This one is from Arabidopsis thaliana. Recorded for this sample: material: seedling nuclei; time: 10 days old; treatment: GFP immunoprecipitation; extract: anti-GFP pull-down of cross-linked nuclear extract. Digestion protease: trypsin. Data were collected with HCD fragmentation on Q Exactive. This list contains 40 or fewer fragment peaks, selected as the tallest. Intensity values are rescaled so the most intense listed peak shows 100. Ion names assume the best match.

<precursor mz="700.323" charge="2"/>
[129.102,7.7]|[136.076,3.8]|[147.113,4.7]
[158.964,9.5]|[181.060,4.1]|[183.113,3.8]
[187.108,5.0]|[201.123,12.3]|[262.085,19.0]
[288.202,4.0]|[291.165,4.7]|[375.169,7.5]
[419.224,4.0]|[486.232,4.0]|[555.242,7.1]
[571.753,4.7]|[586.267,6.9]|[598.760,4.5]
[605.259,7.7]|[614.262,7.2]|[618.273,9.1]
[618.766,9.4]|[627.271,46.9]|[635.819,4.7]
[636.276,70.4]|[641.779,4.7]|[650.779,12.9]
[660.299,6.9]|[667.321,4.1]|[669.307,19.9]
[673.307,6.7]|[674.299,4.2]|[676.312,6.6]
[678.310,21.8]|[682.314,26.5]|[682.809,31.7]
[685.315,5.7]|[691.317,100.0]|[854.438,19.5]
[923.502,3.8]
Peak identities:
147.113,y1 +K
291.165,y3 +SG
419.224,y4 +Q
586.267,y11++
129.102,y1-H2O
187.108,y2-NH3
201.123,a2
691.317,precursor-H2O++
ID: EVATNSELVQSGK + a calcium ion in place of two protons (+37.947 Da) (site open)
Assignment confidence: weak